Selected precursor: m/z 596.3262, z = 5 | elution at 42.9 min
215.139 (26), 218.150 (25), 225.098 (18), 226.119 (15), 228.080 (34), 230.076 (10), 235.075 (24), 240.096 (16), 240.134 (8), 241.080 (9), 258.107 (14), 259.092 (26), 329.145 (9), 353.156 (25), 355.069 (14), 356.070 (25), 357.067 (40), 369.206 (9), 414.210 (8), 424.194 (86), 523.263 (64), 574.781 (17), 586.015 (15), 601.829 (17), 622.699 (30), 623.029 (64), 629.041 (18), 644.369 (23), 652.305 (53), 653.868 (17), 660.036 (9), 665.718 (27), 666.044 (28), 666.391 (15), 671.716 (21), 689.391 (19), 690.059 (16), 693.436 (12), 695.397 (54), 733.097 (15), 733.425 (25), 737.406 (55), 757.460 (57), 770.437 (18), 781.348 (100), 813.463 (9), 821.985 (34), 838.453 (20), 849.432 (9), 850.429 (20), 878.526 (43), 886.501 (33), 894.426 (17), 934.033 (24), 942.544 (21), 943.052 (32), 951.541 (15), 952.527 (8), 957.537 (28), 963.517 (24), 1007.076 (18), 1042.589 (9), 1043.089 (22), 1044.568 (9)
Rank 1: HSQAVEELAEQLEQTKRVKANLEKAK - almost certain, 99%
PTMs: none; Elemental formula: C127H217N39O43; Calculated mass: 2976.5992 Da; Precursor mass error: -1.6 ppm; Backbone bonds with an ion: 14 of 25; Protein: Myosin-9 (MYH9, P35579); Position in protein: 1194-1219; Stretches of unproven order: H1-S2, T15-K24, A25-K26
What each peak is:
y2 218.15
b2 225.10
int. EQ-H2O 240.10
int. EE-H2O 241.08
int. EQ 258.11
int. EE 259.09
int. AEQ 329.15
b3 353.16
b4 424.19
b5 523.26
y15+++ 586.02
b6 652.31
y17+++ 671.72
y12++ 693.44
y18+++ 695.40
y19+++ 733.10
y19+++ isotope 733.43
y13++ 757.46
b7 781.35
y14-NH3++ 813.46
y14++ 821.99
y15++ 878.53
b8 894.43
y16-NH3++ 934.03
y16++ 942.54
y16++ isotope 943.05
y17++ 1007.08
y18++ 1042.59
y18++ isotope 1043.09

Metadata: The biological material was derived from Homo sapiens. The sample: clinical group: rheumatoid arthritis; material: CD14+ monocytes; method: LC-MS/MS Q Exactive. For digestion, trypsin was used. The technique used to fragment the peptides was HCD.